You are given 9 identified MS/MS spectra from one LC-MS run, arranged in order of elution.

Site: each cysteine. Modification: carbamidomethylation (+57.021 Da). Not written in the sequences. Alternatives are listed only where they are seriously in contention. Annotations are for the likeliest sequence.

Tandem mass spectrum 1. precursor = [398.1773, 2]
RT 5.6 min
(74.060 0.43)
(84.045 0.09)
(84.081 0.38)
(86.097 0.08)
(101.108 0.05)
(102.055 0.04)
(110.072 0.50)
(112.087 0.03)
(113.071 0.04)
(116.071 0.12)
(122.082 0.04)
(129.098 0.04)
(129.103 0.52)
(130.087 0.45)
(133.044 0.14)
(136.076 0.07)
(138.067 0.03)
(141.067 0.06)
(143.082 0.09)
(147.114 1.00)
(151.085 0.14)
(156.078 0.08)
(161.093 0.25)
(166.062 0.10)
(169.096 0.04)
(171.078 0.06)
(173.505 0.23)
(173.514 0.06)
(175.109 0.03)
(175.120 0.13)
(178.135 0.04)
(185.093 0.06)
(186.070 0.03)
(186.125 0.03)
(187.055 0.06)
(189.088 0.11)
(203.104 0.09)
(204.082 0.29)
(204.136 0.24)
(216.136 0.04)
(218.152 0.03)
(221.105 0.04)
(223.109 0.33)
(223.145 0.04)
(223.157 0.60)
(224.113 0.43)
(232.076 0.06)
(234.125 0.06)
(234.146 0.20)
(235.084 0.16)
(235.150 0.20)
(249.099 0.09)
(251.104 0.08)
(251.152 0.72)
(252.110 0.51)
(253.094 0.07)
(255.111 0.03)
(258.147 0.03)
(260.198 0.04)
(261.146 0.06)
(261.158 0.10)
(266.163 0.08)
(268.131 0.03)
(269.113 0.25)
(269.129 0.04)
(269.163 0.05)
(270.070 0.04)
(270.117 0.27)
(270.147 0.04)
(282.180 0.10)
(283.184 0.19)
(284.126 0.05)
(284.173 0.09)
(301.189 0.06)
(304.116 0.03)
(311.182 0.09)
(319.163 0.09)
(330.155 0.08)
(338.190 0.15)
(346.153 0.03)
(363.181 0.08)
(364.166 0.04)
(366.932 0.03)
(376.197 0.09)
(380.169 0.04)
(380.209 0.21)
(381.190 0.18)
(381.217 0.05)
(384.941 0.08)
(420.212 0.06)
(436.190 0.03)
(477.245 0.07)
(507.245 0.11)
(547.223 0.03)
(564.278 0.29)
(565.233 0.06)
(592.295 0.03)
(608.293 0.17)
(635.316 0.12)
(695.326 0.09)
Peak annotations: y_1 175.12 | y_3 376.20 | y_4 477.25 | y_5 564.28 | y_6 635.32 | b_2 232.08 | a_1 133.04 | a_2 204.08 | imm(T) 74.06 | imm(R-NH3) 112.09
Top hit: CASTSNR (prob. 0.90)
Looks chimeric with: TSTSTDGK (2+), giving y_1 147.11 | b_2 189.09 | y_2 204.14 | y_3 319.16 | y_4 420.21 | y_5 507.25 | y_6 608.29 | y_7 695.33

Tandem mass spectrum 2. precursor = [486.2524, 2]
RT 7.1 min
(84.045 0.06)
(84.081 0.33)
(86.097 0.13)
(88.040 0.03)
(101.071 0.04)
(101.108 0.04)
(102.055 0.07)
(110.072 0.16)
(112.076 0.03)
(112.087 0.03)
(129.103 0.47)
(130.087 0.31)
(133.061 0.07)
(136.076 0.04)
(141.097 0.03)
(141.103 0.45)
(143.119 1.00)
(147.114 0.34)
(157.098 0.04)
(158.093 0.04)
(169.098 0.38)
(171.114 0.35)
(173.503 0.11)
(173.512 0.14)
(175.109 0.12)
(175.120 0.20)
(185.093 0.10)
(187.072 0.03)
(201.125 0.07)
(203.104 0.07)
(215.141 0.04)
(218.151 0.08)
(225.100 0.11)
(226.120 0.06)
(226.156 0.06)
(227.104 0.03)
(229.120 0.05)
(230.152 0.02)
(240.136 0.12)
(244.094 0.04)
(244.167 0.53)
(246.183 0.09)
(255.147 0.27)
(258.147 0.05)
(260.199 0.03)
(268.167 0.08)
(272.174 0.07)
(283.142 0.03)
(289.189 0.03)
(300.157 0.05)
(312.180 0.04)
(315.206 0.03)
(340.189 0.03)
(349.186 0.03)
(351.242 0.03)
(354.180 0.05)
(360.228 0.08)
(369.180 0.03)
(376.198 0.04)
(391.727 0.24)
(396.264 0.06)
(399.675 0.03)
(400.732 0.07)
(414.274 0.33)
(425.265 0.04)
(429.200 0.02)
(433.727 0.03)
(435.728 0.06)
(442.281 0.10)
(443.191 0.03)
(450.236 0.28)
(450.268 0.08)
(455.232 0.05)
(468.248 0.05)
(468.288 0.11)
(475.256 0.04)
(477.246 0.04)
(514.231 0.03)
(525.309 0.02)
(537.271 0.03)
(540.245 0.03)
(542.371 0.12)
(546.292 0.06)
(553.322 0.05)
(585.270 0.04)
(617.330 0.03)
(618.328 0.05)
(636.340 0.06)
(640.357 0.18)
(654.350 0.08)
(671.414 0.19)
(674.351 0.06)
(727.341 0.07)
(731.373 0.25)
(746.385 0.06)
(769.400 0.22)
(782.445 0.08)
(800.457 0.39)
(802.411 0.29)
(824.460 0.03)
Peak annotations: y_1 175.12 | y_2 312.18 | y_3 425.27 | y_4 553.32 | y_5 640.36 | y_6 769.40 | y_7++ 435.73 | b_2 203.10 | y_1-NH3 158.09 | y_6-H2O++ 376.20 | b_2-H2O 185.09 | a_2 175.11 | precursor-H2O++ 477.25 | imm(E-H2O) 84.05 | imm(L/I) 86.10 | imm(Q) 101.07 | imm(E) 102.06 | imm(H) 110.07 | imm(R-NH3) 112.09
Top hit: TTESQLHR (prob. 0.90)
Looks chimeric with: APAGGAADAAAK (2+), giving y_1 147.11 | b_2 169.10 | y_2 218.15 | b_3 240.14 | y_3 289.19 | b_5 354.18 | y_4 360.23 | y_5 475.26 | y_6 546.29 | y_7 617.33 | y_8 674.35 | y_9 731.37 | y_10 802.41

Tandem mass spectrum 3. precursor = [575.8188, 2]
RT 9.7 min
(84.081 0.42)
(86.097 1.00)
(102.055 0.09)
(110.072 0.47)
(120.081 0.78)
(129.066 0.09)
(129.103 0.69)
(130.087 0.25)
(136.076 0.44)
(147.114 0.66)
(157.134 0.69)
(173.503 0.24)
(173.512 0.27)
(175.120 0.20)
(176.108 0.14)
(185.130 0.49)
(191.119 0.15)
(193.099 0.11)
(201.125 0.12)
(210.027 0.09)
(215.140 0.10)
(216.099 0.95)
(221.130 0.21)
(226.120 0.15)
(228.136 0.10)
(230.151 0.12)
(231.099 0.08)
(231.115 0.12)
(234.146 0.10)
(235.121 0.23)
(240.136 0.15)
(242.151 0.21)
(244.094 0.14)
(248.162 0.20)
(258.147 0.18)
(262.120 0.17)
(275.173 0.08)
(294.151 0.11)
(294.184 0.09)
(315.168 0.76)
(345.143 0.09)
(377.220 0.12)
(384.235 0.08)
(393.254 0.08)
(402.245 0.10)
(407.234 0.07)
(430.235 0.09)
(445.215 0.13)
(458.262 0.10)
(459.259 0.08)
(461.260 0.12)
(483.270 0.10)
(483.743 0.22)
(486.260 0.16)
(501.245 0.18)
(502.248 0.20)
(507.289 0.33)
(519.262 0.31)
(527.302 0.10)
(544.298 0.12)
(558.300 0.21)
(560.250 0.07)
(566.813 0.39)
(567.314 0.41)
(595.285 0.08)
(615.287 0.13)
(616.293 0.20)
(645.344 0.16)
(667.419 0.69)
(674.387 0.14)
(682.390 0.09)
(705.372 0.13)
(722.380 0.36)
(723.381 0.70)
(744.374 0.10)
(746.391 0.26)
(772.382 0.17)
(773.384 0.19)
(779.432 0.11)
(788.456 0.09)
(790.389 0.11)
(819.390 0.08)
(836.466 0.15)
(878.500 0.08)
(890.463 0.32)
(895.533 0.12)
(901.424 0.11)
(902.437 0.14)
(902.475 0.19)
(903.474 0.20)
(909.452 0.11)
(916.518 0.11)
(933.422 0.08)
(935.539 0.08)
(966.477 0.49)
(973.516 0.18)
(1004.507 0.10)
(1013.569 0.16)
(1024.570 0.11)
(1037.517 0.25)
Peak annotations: y_1 147.11 | y_2 248.16 | y_7 788.46 | y_8 916.52 | y_9 1013.57 | y_9++ 507.29 | b_2 235.12 | b_7 790.39 | b_8 903.47 | y_1-H2O 129.10 | y_1-NH3 130.09 | y_2-H2O 230.15 | b_7-H2O 772.38 | precursor-H2O++ 566.81 | imm(K-NH3) 84.08 | imm(L/I) 86.10 | imm(H) 110.07 | precursor-H2O++ M+1 567.31
Top hit: HPQIDQALTK (prob. 0.99)

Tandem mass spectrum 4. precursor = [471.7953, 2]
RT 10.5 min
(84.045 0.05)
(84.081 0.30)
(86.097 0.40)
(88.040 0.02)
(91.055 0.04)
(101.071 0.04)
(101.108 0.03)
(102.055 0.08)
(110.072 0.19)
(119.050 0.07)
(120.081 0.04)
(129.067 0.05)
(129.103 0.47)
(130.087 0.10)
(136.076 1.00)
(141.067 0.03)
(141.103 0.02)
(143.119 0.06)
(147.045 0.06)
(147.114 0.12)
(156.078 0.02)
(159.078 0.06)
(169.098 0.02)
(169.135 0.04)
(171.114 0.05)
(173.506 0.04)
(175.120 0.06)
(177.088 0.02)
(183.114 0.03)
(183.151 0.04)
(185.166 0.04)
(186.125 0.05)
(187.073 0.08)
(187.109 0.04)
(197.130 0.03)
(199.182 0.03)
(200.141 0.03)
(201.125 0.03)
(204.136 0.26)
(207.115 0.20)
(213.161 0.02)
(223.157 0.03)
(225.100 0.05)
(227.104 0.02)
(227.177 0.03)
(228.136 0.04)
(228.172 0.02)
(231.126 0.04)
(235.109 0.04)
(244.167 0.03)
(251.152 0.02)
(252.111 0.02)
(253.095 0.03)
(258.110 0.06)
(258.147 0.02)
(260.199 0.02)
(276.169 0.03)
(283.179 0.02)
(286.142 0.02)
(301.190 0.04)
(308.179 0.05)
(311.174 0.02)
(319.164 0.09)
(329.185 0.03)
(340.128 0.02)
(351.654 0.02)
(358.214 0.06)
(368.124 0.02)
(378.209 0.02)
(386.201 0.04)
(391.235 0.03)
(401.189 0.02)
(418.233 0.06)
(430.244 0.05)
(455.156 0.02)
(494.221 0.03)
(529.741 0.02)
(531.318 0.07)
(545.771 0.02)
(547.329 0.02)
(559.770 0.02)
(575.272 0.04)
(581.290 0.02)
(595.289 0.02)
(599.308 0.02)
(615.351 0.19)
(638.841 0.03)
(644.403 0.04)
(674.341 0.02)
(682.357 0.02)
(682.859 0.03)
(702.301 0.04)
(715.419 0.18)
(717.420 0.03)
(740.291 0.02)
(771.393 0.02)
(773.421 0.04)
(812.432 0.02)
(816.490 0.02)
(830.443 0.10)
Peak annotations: y_1 147.11 | y_2 244.17 | y_3 301.19 | y_5 547.33 | y_7 715.42 | y_7++ 358.21 | b_2 228.17 | y_1-H2O 129.10 | y_1-NH3 130.09 | y_3-H2O 283.18 | a_1 101.11 | imm(K-NH3) 84.08 | imm(F) 120.08
Top hit: KVPAFVGPK (prob. 0.90)

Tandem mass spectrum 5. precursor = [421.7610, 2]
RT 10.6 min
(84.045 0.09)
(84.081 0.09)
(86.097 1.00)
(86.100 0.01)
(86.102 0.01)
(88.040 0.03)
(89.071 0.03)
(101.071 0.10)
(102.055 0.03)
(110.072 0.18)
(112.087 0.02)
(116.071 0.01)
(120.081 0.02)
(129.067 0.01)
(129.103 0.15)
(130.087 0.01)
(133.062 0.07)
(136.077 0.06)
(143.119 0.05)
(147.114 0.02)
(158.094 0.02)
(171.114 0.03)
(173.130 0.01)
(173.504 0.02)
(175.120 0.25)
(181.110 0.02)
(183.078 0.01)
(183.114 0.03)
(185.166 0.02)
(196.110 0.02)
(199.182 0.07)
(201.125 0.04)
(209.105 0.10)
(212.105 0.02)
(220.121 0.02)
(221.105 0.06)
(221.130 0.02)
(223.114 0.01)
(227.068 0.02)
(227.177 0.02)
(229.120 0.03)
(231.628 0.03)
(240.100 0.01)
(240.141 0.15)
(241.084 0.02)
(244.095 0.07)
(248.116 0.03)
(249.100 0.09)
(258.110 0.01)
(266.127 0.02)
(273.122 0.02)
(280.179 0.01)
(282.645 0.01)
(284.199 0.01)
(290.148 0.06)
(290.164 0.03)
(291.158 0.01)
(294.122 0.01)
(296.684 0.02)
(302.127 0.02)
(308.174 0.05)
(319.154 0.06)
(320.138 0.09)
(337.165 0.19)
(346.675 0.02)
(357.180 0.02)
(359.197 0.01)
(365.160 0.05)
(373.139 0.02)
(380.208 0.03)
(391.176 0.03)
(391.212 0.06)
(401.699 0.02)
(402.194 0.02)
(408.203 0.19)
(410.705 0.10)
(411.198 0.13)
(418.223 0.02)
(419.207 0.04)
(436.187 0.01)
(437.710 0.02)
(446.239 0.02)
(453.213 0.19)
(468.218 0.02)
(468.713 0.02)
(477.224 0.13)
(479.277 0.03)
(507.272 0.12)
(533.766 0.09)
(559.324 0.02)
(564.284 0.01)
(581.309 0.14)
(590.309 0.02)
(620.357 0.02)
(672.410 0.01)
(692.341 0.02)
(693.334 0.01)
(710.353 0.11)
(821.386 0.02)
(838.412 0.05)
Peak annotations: y_1 175.12 | y_4 446.24 | y_5 559.32 | y_6 672.41 | b_2 171.11 | b_3 284.20 | y_1-NH3 158.09 | a_2 143.12 | imm(L/I) 86.10 | imm(R-NH3) 112.09
Top hit: AVILSPSR (prob. 0.98)

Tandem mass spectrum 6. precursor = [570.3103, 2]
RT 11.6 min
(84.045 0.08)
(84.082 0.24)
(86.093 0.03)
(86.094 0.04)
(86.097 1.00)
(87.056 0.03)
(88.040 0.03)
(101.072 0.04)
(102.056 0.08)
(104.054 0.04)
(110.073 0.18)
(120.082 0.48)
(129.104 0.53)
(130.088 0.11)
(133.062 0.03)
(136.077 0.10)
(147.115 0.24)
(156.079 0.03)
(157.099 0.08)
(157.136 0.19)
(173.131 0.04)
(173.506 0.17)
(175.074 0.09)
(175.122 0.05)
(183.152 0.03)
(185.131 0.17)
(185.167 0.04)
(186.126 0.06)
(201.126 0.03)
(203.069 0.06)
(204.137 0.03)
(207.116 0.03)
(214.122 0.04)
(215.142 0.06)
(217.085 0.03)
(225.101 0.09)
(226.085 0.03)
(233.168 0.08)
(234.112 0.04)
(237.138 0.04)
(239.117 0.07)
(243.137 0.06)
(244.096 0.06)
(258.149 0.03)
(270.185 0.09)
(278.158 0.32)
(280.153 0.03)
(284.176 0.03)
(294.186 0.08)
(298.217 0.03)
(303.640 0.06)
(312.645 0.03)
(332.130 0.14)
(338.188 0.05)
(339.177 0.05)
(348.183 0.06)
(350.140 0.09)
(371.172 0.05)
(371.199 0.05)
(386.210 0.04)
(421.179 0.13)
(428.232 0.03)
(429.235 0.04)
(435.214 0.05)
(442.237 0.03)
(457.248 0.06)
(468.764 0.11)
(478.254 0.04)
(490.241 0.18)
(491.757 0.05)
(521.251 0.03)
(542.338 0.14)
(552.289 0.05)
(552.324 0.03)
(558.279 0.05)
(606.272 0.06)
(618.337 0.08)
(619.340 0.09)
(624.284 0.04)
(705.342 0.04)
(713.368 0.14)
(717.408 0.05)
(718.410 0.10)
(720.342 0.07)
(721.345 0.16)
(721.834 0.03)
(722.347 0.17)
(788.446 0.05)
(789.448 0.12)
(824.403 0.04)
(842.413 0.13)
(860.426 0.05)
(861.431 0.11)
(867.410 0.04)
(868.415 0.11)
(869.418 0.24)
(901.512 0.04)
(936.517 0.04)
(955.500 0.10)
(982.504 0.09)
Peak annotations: y_1 147.12 | y_2 284.18 | y_6 713.37 | y_7 842.41 | y_8 955.50 | y_8++ 478.25 | b_2 185.13 | b_3 298.22 | y_1-H2O 129.10 | y_1-NH3 130.09 | y_6-H2O++ 348.18 | y_7-H2O 824.40 | a_2 157.14 | imm(E-H2O) 84.05 | imm(K-NH3) 84.08 | imm(L/I) 86.10 | imm(N) 87.06 | imm(E) 102.06 | imm(H) 110.07
Top hit: ALLESVENHK (prob. 0.99)

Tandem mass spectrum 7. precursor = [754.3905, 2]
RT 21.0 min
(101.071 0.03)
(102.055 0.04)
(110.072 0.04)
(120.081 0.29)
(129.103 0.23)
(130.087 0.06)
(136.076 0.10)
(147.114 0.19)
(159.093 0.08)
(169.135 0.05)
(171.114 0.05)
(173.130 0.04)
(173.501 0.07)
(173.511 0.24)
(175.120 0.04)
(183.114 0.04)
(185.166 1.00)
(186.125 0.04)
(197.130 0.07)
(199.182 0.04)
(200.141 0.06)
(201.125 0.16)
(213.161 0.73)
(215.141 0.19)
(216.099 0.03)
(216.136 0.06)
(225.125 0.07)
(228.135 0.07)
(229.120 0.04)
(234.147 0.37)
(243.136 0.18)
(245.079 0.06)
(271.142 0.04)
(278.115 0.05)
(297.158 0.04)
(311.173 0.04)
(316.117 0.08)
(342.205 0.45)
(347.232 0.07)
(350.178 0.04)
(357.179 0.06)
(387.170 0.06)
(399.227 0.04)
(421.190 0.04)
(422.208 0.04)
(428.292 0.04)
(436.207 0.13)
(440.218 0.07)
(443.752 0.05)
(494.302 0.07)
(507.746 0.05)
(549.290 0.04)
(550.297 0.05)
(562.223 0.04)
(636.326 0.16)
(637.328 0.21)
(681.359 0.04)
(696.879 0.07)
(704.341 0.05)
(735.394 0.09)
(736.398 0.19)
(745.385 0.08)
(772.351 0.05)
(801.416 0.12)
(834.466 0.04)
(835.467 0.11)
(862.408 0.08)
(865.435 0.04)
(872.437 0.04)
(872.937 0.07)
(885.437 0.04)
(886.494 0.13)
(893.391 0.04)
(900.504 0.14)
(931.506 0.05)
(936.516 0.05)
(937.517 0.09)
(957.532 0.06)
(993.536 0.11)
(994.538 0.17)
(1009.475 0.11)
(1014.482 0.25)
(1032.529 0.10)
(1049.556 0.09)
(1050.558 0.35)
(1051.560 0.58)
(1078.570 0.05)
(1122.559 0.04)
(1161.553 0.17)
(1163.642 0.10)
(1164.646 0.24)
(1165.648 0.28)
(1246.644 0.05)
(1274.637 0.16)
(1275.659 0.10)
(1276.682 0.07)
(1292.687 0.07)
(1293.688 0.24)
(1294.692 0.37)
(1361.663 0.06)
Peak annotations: y_1 147.11 | y_2 234.15 | y_3 347.23 | y_4 494.30 | y_11++ 696.88 | b_2 229.12 | b_6 772.35 | b_7 885.44 | b_8 1014.48 | b_8++ 507.75 | b_9 1161.55 | b_10 1274.64 | b_11 1361.66 | y_1-H2O 129.10 | y_1-NH3 130.09 | y_2-H2O 216.14 | a_2 201.13 | a_10 1246.64 | precursor-H2O++ 745.39 | imm(E) 102.06 | imm(F) 120.08
Top hit: DIEREEIEFLSK (prob. 0.99)

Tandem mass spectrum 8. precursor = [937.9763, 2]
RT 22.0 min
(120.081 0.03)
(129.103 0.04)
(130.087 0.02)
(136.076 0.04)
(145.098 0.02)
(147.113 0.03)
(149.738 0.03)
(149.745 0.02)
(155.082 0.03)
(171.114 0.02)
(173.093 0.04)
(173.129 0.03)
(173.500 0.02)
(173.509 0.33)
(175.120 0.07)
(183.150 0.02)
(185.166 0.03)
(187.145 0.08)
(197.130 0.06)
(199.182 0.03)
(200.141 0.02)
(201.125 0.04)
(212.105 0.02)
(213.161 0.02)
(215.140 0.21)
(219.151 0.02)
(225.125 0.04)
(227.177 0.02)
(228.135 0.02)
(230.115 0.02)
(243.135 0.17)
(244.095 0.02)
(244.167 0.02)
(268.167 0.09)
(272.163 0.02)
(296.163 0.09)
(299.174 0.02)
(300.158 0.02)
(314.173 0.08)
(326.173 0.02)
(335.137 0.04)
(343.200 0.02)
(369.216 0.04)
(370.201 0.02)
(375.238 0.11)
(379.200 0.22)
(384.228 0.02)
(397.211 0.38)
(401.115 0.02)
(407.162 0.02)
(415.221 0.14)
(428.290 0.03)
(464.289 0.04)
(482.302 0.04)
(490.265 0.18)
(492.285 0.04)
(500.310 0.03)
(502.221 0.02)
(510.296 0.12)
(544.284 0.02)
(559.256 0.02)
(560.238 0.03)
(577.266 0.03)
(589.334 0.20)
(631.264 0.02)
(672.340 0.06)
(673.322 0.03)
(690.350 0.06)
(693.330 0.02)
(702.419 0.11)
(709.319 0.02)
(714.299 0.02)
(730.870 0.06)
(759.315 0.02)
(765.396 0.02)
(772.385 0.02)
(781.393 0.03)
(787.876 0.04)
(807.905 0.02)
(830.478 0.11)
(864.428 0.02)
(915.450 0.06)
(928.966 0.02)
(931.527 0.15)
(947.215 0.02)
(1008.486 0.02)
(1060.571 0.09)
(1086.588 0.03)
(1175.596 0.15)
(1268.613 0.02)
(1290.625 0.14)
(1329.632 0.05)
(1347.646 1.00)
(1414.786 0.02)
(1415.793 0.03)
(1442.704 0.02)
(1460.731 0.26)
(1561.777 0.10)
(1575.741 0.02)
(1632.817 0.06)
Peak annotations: y_1 175.12 | y_3 375.24 | y_4 490.27 | y_5 589.33 | y_6 702.42 | y_7 830.48 | y_8 931.53 | y_9 1060.57 | y_10 1175.60 | y_11 1290.63 | y_12 1347.65 | y_13 1460.73 | y_13++ 730.87 | y_14 1561.78 | y_14++ 781.39 | y_15 1632.82 | b_2 243.14 | b_3 314.17 | b_4 415.22 | y_12-H2O 1329.63 | y_14-H2O++ 772.39 | y_15-H2O++ 807.91 | b_2-H2O 225.13 | b_3-H2O 296.16 | b_4-H2O 397.21 | b_5-H2O 510.30 | b_12-H2O 1268.61 | a_2 215.14 | precursor-H2O++ 928.97 | internal-AT-CO 145.10 | internal-AT-H2O 155.08 | internal-IG 171.11 | internal-AT 173.09 | internal-TV-CO 173.13 | internal-IV-CO 185.17 | internal-TV 201.13 | internal-TQ-H2O 212.11 | internal-IV 213.16 | internal-TQ 230.12 | internal-TIG 272.16 | internal-TQI 343.20
Top hit: EIATIGDDETQIVDTVR (prob. 0.99)

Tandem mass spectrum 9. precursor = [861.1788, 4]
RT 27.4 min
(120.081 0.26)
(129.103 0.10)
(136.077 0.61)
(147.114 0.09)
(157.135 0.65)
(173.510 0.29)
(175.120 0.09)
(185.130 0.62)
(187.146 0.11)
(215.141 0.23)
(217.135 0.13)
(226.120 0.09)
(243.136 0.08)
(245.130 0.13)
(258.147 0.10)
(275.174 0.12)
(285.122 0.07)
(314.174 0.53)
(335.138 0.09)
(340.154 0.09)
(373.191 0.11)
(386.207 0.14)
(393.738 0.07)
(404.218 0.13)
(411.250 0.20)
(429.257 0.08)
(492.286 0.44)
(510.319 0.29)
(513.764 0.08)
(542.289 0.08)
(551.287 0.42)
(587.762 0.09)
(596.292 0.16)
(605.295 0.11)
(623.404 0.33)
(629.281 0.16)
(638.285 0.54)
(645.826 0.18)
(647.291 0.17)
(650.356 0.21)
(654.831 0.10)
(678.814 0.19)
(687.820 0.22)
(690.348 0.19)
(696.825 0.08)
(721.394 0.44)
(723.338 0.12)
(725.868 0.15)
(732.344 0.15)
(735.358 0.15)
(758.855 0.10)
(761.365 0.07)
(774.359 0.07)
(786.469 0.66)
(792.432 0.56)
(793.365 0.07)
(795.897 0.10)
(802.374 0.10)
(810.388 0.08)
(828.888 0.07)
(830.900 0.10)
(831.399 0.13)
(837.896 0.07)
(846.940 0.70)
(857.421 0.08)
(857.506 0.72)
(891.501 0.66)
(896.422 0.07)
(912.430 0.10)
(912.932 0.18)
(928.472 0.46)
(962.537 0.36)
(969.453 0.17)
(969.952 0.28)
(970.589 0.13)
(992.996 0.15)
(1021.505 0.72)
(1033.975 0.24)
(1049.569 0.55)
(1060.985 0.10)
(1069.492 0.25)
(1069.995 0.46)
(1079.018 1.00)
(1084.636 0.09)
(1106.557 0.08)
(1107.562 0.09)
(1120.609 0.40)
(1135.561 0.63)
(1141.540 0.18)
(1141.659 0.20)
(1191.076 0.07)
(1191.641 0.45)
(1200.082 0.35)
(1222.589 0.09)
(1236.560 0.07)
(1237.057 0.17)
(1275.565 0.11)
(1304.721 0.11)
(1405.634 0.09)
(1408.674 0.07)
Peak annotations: y_1 175.12 | y_3 411.25 | y_4 510.32 | y_5 623.40 | y_6 786.47 | y_6++ 393.74 | y_7 857.51 | y_7++ 429.26 | y_8 970.59 | y_9 1084.64 | y_10 1141.66 | y_11 1304.72 | b_2 245.13 | b_3 373.19 | b_6 735.36 | b_14++ 774.36 | b_15++ 830.90 | b_16++ 912.43 | b_17++ 969.45 | b_18++ 1033.98 | b_19++ 1069.49 | b_22++ 1236.56 | b_19-NH3++ 1060.99 | a_2 217.14 | internal-YGN 335.14 | imm(F) 120.08 | imm(Y) 136.08 | b_15++ M+1 831.40 | b_16++ M+1 912.93 | b_17++ M+1 969.95 | b_19++ M+1 1070.00 | b_22++ M+1 1237.06
Top hit: FPQFSQPAEGYHGTIYNEAYGNLAYIVHVR (prob. 0.99)

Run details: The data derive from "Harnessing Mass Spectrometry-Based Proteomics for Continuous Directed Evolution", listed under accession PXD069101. The sample was sourced from Saccharomyces cerevisiae. Conditions of this sample: method: nano C18 LC, Orbitrap Fusion DDA, label-free. The proteins had been digested by trypsin. Method used for fragmentation: HCD.